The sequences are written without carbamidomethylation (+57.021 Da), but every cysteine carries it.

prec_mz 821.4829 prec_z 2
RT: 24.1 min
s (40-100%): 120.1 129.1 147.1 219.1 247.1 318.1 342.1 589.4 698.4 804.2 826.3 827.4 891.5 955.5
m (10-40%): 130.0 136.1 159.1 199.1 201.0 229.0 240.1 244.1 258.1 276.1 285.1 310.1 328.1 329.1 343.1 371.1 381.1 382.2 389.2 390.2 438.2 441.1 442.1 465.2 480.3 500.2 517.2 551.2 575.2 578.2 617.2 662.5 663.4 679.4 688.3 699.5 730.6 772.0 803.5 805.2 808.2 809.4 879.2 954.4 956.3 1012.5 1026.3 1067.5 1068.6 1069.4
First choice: VFAEQLKPLVQLEK
Confidence: near certain, 99%
Molecular formula: C77H128N18O21
Monoisotopic mass: 1640.9501 Da
Error: +0.7 ppm
Intensity explained: 39%
Backbone bonds with an ion: 10 of 13
Protein's organism: Drosophila melanogaster
Precursor neutral mass: 1640.951 Da
Order not shown by the fragments: E4-Q5, P8-V10
Fragment assignments:
m/z 120.1: immonium F
m/z 129.1: y(1)-H2O
m/z 147.1: y(1)
m/z 219.1: a(2)
m/z 229.0: b(2)-H2O
m/z 247.1: b(2)
m/z 276.1: y(2)
m/z 318.1: b(3)
m/z 371.1: y(3)-H2O
m/z 389.2: y(3)
m/z 500.2: y(4)-NH3
m/z 517.2: y(4)
m/z 575.2: b(5)
m/z 688.3: b(6)
m/z 698.4: y(12)++
m/z 772.0: y(13)++
m/z 826.3: y(7)
m/z 827.4: y(7) 13C
m/z 954.4: y(8)
m/z 1067.5: y(9)

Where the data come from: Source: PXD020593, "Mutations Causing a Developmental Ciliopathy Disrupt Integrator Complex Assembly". The study covers Drosophila melanogaster and Homo sapiens. For digestion, trypsin was used. Mass spectrometer: Orbitrap Fusion. Low-resolution MS/MS; allow 0.5 m/z on fragment masses.